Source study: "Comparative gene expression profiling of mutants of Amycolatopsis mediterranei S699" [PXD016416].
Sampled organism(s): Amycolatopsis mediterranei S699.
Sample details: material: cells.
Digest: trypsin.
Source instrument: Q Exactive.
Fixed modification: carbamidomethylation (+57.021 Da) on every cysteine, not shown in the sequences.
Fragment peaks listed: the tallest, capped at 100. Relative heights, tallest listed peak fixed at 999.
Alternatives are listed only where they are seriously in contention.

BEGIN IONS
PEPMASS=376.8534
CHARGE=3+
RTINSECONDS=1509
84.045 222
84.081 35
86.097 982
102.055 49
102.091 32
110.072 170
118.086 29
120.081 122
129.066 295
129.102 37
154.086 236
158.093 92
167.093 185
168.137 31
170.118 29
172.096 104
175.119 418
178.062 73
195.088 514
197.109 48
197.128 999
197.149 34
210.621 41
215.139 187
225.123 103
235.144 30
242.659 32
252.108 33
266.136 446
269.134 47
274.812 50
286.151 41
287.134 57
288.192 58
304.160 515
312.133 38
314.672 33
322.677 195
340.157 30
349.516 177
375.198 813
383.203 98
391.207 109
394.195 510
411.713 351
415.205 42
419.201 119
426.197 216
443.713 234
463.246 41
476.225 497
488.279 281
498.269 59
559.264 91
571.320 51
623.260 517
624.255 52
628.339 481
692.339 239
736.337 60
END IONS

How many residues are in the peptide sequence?
10 residues long.

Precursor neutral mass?
1127.538 Da. Working: subtract the proton mass 1.00728 from the m/z, then multiply by 3.

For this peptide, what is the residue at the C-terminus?
R, that is, arginine.

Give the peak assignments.
- y1, 175.12
- y2, 304.16
- y3, 375.20
- y4, 488.28
- y6, 692.34
- y7(2+), 415.21
- y8(2+), 443.71
- y1-NH3, 158.09
- y2-H2O, 286.15
- y2-NH3, 287.13
- y5-CH4SO, 571.32
- y6-CH4SO, 628.34
- y7-CH4SO(2+), 383.20
- y8-CH4SO(2+), 411.71
- b2-H2O, 225.12
- b4-H2O, 419.20
- b5-H2O, 476.23
- b6-H2O, 623.26
- b6-H2O(2+), 312.13
- b7-H2O, 736.34
- a1, 102.06
- a2, 215.14
- int. GH-CO, 167.09
- int. GH, 195.09
- int. GHG, 252.11
- immonium E-H2O, 84.05
- immonium L/I, 86.10
- immonium H, 110.07

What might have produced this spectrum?
EIGHGM(+15.99)LAER
Reliability: confident

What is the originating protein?
Polyribonucleotide nucleotidyltransferase (pnp, A0A9R0UBP2), residues 431 to 440.